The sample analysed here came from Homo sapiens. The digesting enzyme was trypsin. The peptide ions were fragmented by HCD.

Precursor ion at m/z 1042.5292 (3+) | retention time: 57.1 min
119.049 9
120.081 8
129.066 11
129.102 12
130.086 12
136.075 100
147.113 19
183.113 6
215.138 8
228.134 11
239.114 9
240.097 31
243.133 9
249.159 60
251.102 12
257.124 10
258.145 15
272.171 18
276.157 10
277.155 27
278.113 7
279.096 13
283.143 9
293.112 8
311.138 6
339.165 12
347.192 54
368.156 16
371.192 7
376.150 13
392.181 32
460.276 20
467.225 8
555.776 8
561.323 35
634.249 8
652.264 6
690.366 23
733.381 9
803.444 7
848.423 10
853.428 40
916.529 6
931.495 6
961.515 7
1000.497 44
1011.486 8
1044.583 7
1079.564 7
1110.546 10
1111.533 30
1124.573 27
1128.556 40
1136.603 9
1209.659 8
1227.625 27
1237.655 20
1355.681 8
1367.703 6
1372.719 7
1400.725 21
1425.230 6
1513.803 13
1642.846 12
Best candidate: IYDYNSVIRLYLEQQVQFYETIAEK (prob. 0.99)
Modified residues: none
Formula: C145H217N33O44
Calculated mass: 3124.5757 Da
Mass error: -3.2 ppm
Explained intensity: 81%
Bond coverage: 19 of 24
From protein: Sorting nexin-9 (SNX9, Q9Y5X1)
Protein positions: 560-584
Ions assigned: Imm-F (120.081); y1-H2O (129.102); y1-NH3 (130.086); Imm-Y (136.075); y1 (147.113); internal TI (215.138); internal QV (228.134); internal LE (243.133); a2 (249.159); internal YD-CO (251.102); internal QQ (257.124); y2-H2O (258.145); y2 (276.157); b2 (277.155); internal YN (278.113); internal YD (279.096); internal FY-CO (283.143); internal YE (293.112); internal FY (311.138); y3 (347.192); internal LEQ (371.192); b3 (392.181); y4 (460.276); y9-H2O++ (555.776); y5 (561.323); b5-NH3 (652.264); y6 (690.366); y7 (853.428); y8 (1000.497); y17++ (1079.564); y9-H2O (1110.546); y9-NH3 (1111.533); b9 (1124.573); y9 (1128.556); a10 (1209.659); y10 (1227.625); b10 (1237.655); y11 (1355.681); y22++ (1367.703); a11 (1372.719); b11 (1400.725); y23++ (1425.230); b12 (1513.803); b13 (1642.846)